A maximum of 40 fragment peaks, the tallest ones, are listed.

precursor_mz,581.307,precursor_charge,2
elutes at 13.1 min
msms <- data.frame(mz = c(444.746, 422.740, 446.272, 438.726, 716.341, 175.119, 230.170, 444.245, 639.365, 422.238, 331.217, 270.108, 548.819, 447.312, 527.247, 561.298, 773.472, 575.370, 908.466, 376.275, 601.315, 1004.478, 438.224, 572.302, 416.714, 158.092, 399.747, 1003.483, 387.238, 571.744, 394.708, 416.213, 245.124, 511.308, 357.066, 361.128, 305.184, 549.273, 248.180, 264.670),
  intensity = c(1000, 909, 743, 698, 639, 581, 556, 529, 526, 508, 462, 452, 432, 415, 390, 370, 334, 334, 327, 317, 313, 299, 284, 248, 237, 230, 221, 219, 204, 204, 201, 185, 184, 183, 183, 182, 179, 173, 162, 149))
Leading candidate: [+229.1629]-NAADDLASR (high)
Modified residues: a TMT 6/10/11-plex tag on the N-terminus | Formula: C44[13C]4H81N14[15N]O18 | Monoisotopic mass: 1160.5989 Da | Explained intensity: 26% | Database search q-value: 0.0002 | Precursor neutral mass: 1160.599 Da | Order not shown by the fragments: N1-D4, L6-S8
Assigned peaks: 446.27 is y4, 716.34 is b5, 175.12 is y1, 230.17 is tag ion, 561.30 is y5, 601.32 is b4, 572.30 is precursor-H2O(2+), 158.09 is y1-NH3, 245.12 is y2-NH3

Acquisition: The sample was obtained from Oceanidesulfovibrio marinus. Recorded for this sample: run type: fraction series; strain: CS1; material: cells. Digestion was done with trypsin. The instrument was Q Exactive Plus, and the fragmentation method was HCD.